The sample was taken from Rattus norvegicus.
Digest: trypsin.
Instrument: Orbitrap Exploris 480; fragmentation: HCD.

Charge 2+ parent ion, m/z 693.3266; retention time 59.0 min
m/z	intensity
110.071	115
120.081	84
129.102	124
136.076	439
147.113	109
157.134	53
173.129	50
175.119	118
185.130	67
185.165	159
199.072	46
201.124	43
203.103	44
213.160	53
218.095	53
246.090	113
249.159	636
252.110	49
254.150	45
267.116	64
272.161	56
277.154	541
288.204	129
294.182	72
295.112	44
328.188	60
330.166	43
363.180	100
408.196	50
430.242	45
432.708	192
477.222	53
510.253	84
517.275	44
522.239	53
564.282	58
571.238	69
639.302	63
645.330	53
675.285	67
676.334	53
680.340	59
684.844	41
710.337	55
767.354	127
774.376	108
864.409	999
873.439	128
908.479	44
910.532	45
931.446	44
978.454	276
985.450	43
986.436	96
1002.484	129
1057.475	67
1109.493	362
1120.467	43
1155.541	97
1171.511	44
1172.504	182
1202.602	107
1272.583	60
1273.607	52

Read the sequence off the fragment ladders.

Precursor m/z 693.3266, charge 2+, neutral mass 1384.639 Da.

y series, C-terminal end first, starting from the mass of water plus a proton (19.018):
y1 147.113: +128.095 = K
y2 294.182: +147.069 = F
y4 510.253: +216.071 = a gap that fits D + T, or E + S (order open)
y5 639.302: +129.049 = E
y6 710.337: +71.035 = A
y7 767.354: +57.017 = G
y8 864.409: +97.055 = P
y9 978.454: +114.045 = N
y10 1109.493: +131.039 = M
Final y -> MH+: 276.15 = a gap that fits L/I + Y (order open)

b ions in order from the N-terminus, measured from a proton (1.007):
b2 277.154: +276.147 = a gap that fits L/I + Y (order open)
b3 408.196: +131.042 = M
b4 522.239: +114.043 = N

Sequence with mass gaps: {276.147}MNPGAE{216.071}FK.

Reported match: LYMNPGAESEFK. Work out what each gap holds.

276.147: LY, 276.147 by calculation
216.071: SE, 216.075 by calculation
Calculated mass 1384.633 Da; observed 1384.639 Da.

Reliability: very high
Peak annotations: y1 147.113; y2 294.182; y4 510.253; y5 639.302; y6 710.337; y7 767.354; y8 864.409; y8 2+ 432.708; y9 978.454; y10 1109.493; b2 277.154; b3 408.196; b4 522.239; y1-H2O 129.102; a2 249.159; internal-MN-CO 218.095; internal-MN 246.090; internal-YM-CO 267.116; internal-YM 295.112; internal-PGAESE 571.238; immonium F 120.081; immonium Y 136.076